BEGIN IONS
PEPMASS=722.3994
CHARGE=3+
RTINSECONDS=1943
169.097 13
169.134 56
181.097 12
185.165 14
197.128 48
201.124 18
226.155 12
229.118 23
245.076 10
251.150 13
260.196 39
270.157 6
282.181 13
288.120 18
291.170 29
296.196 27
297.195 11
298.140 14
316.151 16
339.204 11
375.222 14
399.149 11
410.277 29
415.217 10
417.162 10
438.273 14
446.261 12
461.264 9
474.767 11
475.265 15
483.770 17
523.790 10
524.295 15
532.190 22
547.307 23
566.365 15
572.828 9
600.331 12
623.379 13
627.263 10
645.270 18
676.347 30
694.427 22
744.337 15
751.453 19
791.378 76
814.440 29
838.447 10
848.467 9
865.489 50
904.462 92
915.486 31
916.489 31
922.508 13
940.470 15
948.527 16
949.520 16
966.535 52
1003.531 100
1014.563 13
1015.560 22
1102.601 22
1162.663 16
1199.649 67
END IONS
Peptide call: KPAIGVGAGNTPVVIDETADIK - 0.99
PTMs: none | Molecular formula: C95H161N25O32 | Cleavages seen: 18 of 21 | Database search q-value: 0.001 | Order taken from the database: K1-P2, G5-V6, I21-K22
Labelled peaks: 260.196 is y2 +IK | 375.222 is y3 +D | 446.261 is y4 +A | 547.307 is y5 +T | 676.347 is y6 +E | 791.378 is y7 +D | 904.462 is y8 +I | 1003.531 is y9 +V | 1102.601 is y10 +V | 1199.649 is y11 +P | 600.331 is y11^2 | 226.155 is b2 +KP | 297.195 is b3 +A | 410.277 is b4 +I | 566.365 is b6 +GV | 623.379 is b7 +G | 694.427 is b8 +A | 751.453 is b9 +G | 865.489 is b10 +N | 966.535 is b11 +T | 483.770 is b11^2 | 1162.663 is b13 +PV | 197.128 is b4-NH3^2 | 339.204 is b8-NH3^2 | 848.467 is b10-NH3 | 948.527 is b11-H2O | 949.520 is b11-NH3 | 474.767 is b11-H2O^2 | 475.265 is b11-NH3^2 | 523.790 is b12-NH3^2 | 572.828 is b13-H2O^2 | 169.097 is internal PA | 201.124 is internal ID-CO | 229.118 is internal ID | 245.076 is internal DE | 282.181 is internal PAI | 288.120 is internal TAD | 296.196 is internal PVV | 417.162 is internal DETA | 438.273 is internal PAIGV

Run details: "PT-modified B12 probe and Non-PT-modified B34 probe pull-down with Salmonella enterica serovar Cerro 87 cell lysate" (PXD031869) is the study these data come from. The sample under study is from Salmonella enterica subsp. enterica serovar Cerro. Pull-down of proteins from Salmonella enterica serovar Cerro 87 lysate using biotinylated DNA probes with or without phosphorothioate (PT) modification. The design compares proteins bound to the PT-modified probe (B12) with those bound to the non-PT probe (B34), which has the same sequence. Recorded for this sample: strain: Cerro 87; material: cell lysate pull-down; medium: LB; treatment: PT-modified DNA probe B12 pull-down. The enzyme used for digestion was trypsin. MS instrument: Q Exactive.